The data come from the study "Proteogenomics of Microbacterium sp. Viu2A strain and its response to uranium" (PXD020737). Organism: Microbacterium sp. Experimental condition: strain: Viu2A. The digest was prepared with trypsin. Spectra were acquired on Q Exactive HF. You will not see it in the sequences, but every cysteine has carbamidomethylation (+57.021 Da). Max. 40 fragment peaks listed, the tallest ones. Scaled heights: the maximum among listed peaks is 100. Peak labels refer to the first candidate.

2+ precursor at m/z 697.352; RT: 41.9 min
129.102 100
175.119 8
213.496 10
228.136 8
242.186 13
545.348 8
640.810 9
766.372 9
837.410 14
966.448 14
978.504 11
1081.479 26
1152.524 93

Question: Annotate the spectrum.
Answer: 175.119 y1 +R, 766.372 y6, 837.410 y7 +A, 966.448 y8 +E, 1081.479 y9 +D, 1152.524 y10 +A, 640.810 y11^2 +K, 242.186 b2 +LK

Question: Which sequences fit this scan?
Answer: LKADEAYEIGER - very strong, 99%

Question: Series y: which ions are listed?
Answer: y1, y6, y7, y8, y9, y10 and y11.

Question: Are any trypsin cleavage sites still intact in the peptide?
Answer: The count is 1, after K2.

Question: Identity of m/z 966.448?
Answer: The peak at m/z 966.448 is the ion y8, which here means the last 8 residues (EAYEIGER), charge 1+.